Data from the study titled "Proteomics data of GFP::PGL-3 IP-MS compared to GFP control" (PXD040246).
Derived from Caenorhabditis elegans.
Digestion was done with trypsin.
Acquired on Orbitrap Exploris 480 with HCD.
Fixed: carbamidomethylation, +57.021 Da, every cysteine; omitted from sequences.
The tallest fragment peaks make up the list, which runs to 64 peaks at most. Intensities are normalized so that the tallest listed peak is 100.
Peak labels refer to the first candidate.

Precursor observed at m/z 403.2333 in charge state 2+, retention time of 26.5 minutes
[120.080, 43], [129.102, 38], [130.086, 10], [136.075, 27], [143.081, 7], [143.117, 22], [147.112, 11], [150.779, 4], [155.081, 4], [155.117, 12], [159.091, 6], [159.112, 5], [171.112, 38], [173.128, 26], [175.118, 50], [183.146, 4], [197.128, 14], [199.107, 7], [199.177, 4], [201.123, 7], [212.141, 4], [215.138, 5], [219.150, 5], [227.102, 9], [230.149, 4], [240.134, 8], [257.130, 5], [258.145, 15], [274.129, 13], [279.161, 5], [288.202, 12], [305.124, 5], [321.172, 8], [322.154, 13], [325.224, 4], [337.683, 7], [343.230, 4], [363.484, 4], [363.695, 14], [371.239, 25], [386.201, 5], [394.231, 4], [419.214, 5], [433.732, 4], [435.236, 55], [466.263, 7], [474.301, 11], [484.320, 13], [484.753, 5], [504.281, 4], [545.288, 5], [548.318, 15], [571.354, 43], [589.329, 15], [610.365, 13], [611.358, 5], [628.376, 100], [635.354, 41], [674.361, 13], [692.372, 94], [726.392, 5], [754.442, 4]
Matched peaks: {"175.118": "y1 +R", "322.154": "y2 +M[Oxidation]", "435.236": "y3 +L", "548.318": "y4 +I", "635.354": "y5 +S", "692.372": "y6 +G", "171.112": "b2 +LG", "258.145": "b3 +S", "305.124": "y2-NH3", "371.239": "y3-CH4SO", "484.320": "y4-CH4SO", "571.354": "y5-CH4SO", "628.376": "y6-CH4SO", "674.361": "y6-H2O", "337.683": "y6-H2O++", "240.134": "b3-H2O", "143.117": "a2", "230.149": "a3", "394.231": "precursor-H2O++", "173.128": "internal-SI-CO", "201.123": "internal-SI"}
Interpretation: LGSILM[Oxidation]R
Match probability: 0.99
Molecular formula: C34H64N10O10S
Intensity explained: 61%
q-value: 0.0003
Protein match: Kinetochore-associated protein rod-1 (rod-1, Q20849)
Residues: 1922-1928
Precursor neutral mass: 804.452 Da
Residues whose order the peaks leave open: none